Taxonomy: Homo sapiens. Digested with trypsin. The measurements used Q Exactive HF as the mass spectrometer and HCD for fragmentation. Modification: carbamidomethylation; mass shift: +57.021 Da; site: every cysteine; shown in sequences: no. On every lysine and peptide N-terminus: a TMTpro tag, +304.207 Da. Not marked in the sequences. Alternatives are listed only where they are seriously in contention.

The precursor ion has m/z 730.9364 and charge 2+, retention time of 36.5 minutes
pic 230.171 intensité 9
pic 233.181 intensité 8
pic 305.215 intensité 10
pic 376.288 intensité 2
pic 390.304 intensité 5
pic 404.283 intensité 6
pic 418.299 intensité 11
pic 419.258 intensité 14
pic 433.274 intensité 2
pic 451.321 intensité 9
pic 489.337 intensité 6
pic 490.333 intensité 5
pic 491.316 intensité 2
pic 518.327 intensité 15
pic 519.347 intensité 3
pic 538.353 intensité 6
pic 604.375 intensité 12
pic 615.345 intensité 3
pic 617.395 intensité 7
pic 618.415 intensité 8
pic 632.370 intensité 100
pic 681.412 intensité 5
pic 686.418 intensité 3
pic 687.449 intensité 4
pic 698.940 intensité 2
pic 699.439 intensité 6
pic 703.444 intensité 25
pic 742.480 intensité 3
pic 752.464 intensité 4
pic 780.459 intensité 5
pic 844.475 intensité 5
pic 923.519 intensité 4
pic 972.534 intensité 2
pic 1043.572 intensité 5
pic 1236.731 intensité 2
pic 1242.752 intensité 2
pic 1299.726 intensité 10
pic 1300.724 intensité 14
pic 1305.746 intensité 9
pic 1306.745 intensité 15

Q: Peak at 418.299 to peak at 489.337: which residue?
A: The difference is 71.038, which corresponds to alanine (A), residue mass 71.037.

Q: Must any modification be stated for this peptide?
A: Yes, the peptide is modified: methylation on E5.

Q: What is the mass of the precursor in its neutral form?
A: Computed: 1459.858 Da. Method: (m/z − 1.00728) × 2.

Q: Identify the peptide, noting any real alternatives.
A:
  LAQYE[Methyl]SK 0.90

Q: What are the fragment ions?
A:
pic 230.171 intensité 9 ?
pic 233.181 intensité 8 ?
pic 305.215 intensité 10 cleaved tag
pic 376.288 intensité 2 ?
pic 390.304 intensité 5 a1
pic 404.283 intensité 6 ?
pic 418.299 intensité 11 b1
pic 419.258 intensité 14 ?
pic 433.274 intensité 2 ?
pic 451.321 intensité 9 y1
pic 489.337 intensité 6 b2
pic 490.333 intensité 5 ?
pic 491.316 intensité 2 ?
pic 518.327 intensité 15 ?
pic 519.347 intensité 3 ?
pic 538.353 intensité 6 y2
pic 604.375 intensité 12 ?
pic 615.345 intensité 3 ?
pic 617.395 intensité 7 b3
pic 618.415 intensité 8 ?
pic 632.370 intensité 100 ?
pic 681.412 intensité 5 y3
pic 686.418 intensité 3 ?
pic 687.449 intensité 4 ?
pic 698.940 intensité 2 ?
pic 699.439 intensité 6 ?
pic 703.444 intensité 25 ?
pic 742.480 intensité 3 ?
pic 752.464 intensité 4 a4
pic 780.459 intensité 5 b4
pic 844.475 intensité 5 y4
pic 923.519 intensité 4 b5
pic 972.534 intensité 2 y5
pic 1043.572 intensité 5 y6
pic 1236.731 intensité 2 ?
pic 1242.752 intensité 2 ?
pic 1299.726 intensité 10 ?
pic 1300.724 intensité 14 ?
pic 1305.746 intensité 9 ?
pic 1306.745 intensité 15 ?

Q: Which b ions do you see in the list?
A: b1, b2, b3, b4 and b5.